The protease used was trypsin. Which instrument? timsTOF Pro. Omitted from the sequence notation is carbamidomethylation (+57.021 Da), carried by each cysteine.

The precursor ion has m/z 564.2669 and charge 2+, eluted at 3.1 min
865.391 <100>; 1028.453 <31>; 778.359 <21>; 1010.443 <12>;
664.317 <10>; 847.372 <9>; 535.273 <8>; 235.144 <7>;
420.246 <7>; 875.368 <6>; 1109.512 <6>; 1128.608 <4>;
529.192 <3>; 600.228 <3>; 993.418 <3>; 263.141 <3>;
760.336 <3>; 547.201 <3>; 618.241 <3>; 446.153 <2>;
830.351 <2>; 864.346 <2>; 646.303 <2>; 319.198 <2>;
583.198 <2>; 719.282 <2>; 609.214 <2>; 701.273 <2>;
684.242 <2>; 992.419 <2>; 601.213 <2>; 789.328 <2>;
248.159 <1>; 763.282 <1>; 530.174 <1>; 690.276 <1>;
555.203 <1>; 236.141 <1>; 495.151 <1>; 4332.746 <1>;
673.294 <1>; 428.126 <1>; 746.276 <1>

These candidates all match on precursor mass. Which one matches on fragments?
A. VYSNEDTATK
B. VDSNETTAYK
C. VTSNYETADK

Option A: VYSNEDTATK. Ion types: b and y; matched: 9 for A, 1 for B and 1 for C.

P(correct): 99%
Marked peaks:
* 235.144 = a2
* 248.159 = y2
* 263.141 = b2
* 319.198 = y3
* 420.246 = y4
* 446.153 = internal SNED
* 535.273 = y5
* 646.303 = y6-H2O
* 664.317 = y6
* 690.276 = b6-H2O
* 778.359 = y7
* 865.391 = y8
* 1010.443 = y9-H2O
* 1028.453 = y9